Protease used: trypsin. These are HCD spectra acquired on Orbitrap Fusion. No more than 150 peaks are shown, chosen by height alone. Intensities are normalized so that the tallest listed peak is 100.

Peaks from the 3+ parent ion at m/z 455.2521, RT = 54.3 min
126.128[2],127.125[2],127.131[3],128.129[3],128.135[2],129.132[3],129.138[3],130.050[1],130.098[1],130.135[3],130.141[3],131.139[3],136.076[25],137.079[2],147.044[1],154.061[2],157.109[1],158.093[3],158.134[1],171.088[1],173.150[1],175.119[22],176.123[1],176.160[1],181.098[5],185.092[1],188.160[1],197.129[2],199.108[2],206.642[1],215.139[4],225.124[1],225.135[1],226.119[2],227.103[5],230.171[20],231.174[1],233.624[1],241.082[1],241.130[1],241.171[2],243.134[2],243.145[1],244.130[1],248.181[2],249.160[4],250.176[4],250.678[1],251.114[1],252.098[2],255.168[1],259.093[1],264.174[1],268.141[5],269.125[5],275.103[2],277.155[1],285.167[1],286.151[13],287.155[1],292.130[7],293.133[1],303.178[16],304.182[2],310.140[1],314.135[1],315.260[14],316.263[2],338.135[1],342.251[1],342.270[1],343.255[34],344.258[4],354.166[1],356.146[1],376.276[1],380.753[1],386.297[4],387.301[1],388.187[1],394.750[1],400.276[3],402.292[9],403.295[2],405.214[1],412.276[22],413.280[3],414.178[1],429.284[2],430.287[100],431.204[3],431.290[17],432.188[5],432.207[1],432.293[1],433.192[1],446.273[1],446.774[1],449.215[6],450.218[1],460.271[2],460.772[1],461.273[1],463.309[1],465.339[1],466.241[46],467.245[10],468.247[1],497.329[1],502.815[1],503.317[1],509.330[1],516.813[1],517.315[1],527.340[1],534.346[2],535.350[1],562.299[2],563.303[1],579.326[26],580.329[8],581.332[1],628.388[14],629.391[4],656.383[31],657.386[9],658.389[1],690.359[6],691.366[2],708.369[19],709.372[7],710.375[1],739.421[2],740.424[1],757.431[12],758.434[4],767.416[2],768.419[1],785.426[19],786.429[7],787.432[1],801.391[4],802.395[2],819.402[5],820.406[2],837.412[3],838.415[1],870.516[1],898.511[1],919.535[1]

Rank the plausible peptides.
[TMT6plex]-ISPEELYQR - 0.99

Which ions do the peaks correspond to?
126.128 reporter
127.125 reporter
127.131 reporter
128.129 reporter
128.135 reporter
129.132 reporter
129.138 reporter
130.135 reporter
130.141 reporter
131.139 reporter
136.076 immonium Y
137.079 immonium Y isotope
157.109 y1-H2O
158.093 y1-NH3
175.119 y1
176.123 y1 isotope
185.092 SP internal
199.108 PE-CO internal
215.139 EL-CO internal
225.124 EL-H2O internal
227.103 PE internal
230.171 whole tag
231.174 whole tag isotope
233.624 y3^2
241.082 EE-H2O internal
243.134 EL internal
249.160 LY-CO internal
259.093 EE internal
277.155 LY internal
285.167 y2-H2O
286.151 y2-NH3
287.155 y2-NH3 isotope
292.130 YQ internal
293.133 YQ internal isotope
303.178 y2
304.182 y2 isotope
314.135 SPE internal
315.260 a1
316.263 a1 isotope
338.135 PEE-H2O internal
343.255 b1
344.258 b1 isotope
356.146 PEE internal
402.292 a2
403.295 a2 isotope
405.214 LYQ internal
412.276 b2-H2O
413.280 b2-H2O isotope
430.287 b2
431.290 b2 isotope
432.293 b2 2nd isotope
449.215 y3-NH3
450.218 y3-NH3 isotope
466.241 y3
467.245 y3 isotope
468.247 y3 2nd isotope
509.330 b3-H2O
527.340 b3
562.299 y4-NH3
563.303 y4-NH3 isotope
579.326 y4
580.329 y4 isotope
581.332 y4 2nd isotope
628.388 a4
629.391 a4 isotope
656.383 b4
657.386 b4 isotope
658.389 b4 2nd isotope
690.359 y5-H2O
691.366 y5-H2O isotope
708.369 y5
709.372 y5 isotope
710.375 y5 2nd isotope
757.431 a5
758.434 a5 isotope
767.416 b5-H2O
768.419 b5-H2O isotope
785.426 b5
786.429 b5 isotope
787.432 b5 2nd isotope
819.402 y6-H2O
820.406 y6-H2O isotope
837.412 y6
838.415 y6 isotope
870.516 a6
898.511 b6